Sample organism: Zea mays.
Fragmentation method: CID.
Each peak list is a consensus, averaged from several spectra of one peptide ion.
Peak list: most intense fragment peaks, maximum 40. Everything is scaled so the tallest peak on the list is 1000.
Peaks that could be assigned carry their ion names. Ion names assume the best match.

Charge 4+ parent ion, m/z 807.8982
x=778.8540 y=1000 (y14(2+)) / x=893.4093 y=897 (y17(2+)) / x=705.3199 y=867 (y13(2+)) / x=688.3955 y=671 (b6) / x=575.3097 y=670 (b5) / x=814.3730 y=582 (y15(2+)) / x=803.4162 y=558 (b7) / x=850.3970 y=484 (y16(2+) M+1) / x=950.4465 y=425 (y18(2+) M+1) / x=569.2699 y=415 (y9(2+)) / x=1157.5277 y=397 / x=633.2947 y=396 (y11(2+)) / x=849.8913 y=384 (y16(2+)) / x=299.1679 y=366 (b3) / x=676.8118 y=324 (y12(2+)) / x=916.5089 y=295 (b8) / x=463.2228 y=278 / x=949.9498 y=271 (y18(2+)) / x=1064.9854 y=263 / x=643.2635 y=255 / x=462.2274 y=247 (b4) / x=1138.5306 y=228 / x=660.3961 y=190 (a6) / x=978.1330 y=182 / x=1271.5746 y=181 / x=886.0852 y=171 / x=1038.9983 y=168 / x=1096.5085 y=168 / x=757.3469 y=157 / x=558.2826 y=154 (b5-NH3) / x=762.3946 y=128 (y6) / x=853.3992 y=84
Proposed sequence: NALYLIDIGQNDLSAAFGSGAPYDDVVHHR - 0.99
Mods: none
Formula: C143H214N40O46
Calculated monoisotopic mass: 3227.5636 Da
Share of listed intensity explained: 79%
Cleavages seen: 16 of 29
Residues the ladder does not order: N1-L3, G9-D12, G20-A21, P22-D24, D25-R30